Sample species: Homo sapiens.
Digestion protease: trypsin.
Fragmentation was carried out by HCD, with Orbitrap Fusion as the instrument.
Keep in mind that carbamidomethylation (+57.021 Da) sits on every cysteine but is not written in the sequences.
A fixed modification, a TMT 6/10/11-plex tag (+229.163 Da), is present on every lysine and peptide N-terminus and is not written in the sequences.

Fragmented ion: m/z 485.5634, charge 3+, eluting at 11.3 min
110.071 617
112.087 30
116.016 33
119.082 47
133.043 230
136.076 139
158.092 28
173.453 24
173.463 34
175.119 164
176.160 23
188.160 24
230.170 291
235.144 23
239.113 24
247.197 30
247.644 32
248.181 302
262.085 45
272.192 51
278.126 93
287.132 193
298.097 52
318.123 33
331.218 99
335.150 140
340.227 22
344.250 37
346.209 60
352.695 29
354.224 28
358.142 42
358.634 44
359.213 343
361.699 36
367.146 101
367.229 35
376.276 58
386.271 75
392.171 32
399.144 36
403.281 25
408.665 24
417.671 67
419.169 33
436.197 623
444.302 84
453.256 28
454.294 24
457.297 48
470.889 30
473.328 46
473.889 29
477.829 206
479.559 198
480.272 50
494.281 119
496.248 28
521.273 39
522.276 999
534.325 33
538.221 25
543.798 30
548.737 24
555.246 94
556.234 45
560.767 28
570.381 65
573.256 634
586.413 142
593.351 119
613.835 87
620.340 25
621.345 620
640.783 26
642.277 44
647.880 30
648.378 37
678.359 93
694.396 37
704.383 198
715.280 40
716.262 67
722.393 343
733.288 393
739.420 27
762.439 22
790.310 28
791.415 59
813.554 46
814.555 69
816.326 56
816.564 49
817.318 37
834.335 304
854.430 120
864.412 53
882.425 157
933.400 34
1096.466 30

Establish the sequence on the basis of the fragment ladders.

Precursor neutral mass is 1453.668 Da (m/z 485.5634, charge state 3+).

y series, read from the C-terminus, beginning at water plus a proton (19.018):
y1 175.119: +156.101 = R
y2 335.150: +160.031 = C(+57.02)
y3 436.197: +101.047 = T
y4 573.256: +137.059 = H
y5 733.288: +160.032 = C(+57.02)
y6 834.335: +101.047 = T
y7 933.400: +99.065 = V
y8 1096.466: +163.066 = Y
Remaining mass between the last y ion and MH+: 358.21 = E with the terminal +229.16

Stepping through the b ions from the N-terminus, beginning from a proton (1.007):
b1 359.213: +358.206 = E with the terminal +229.16
b2 522.276: +163.063 = Y
b3 621.345: +99.069 = V
b4 722.393: +101.048 = T
b5 882.425: +160.032 = C(+57.02)

Peptide match EYVTCHTCR; calc. mass 1453.665 Da.

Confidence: 99%
Assignments: b2 (522.276); y4 (573.256); y3 (436.197); b3 (621.345); Imm-H (110.071); y5 (733.288); b1 (359.213); b4 (722.393); y6 (834.335); tag ion (230.170); Imm-C(cam) (133.043); p-H2O^3+ (479.559); b4-H2O (704.383); y4^2+ (287.132); y1 (175.119); b5 (882.425); y2 (335.150); Imm-Y (136.076); a5 (854.430); a2 (494.281); a3 (593.351); y5^2+ (367.146); a1 (331.218); y4-H2O (555.246); y4-H2O^2+ (278.126); y5-NH3 (716.262); y6^2+ (417.671); y6-H2O (816.326); b5-H2O (864.412); int. CH (298.097); y4-NH3 (556.234); int. TC (262.085); y5-NH3^2+ (358.634); y5-H2O^2+ (358.142); y5-H2O (715.280); a4 (694.396); int. TCH (399.144); y7 (933.400); y3-NH3 (419.169); y2-NH3 (318.123); Imm-R-NH3 (112.087); y8 (1096.466); y1-NH3 (158.092); b7^2+ (560.767); b8^2+ (640.783); int. HT (239.113); y6-H2O^2+ (408.665); y8^2+ (548.737)